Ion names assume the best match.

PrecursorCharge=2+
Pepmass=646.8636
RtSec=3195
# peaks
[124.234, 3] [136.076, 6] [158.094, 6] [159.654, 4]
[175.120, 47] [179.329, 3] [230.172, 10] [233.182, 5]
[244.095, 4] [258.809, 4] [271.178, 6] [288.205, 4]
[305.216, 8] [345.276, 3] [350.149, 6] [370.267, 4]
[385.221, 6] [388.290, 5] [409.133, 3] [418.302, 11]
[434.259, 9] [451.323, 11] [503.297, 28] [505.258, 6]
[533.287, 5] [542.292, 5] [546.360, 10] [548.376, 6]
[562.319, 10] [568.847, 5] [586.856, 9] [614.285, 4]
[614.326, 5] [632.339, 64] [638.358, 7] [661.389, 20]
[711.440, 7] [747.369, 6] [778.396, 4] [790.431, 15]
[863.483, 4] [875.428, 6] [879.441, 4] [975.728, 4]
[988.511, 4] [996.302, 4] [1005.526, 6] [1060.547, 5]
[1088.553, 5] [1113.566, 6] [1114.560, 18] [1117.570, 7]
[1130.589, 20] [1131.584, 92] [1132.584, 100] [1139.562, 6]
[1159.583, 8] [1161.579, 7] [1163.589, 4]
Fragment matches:
y1+ +R: 175.120
y2+ +L: 288.205
y4+ +TN: 503.297
y5+ +E: 632.339
y6+ +D: 747.369
y7+ +Q: 875.428
b1+ +(tmtpro)-L: 418.302
b2+ +Q: 546.360
b3+ +D: 661.389
b4+ +E: 790.431
b6+ +TN: 1005.526
y1-NH3+: 158.094
y2-NH3+: 271.178
y3-NH3+: 385.221
y5-H2O+: 614.326
tag ion: 305.216
Peptide candidates:
#1 (tmtpro)-LQDETNLR - very high
PTMs: a TMTpro tag on the N-terminus
Precursor mass error: +5.4 ppm
Share of listed intensity explained: 36%
Bonds covered: 6 of 7
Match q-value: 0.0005
Protein match: Glial fibrillary acidic protein (Gfap, P03995)
Position in protein: 152-159

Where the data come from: Origin (species): Mus musculus. Sample details: run type: fraction series; material: hippocampus; fraction: 27. Digestion protease: trypsin. The fragmentation method was HCD, and the measurements were made on Orbitrap Exploris 480.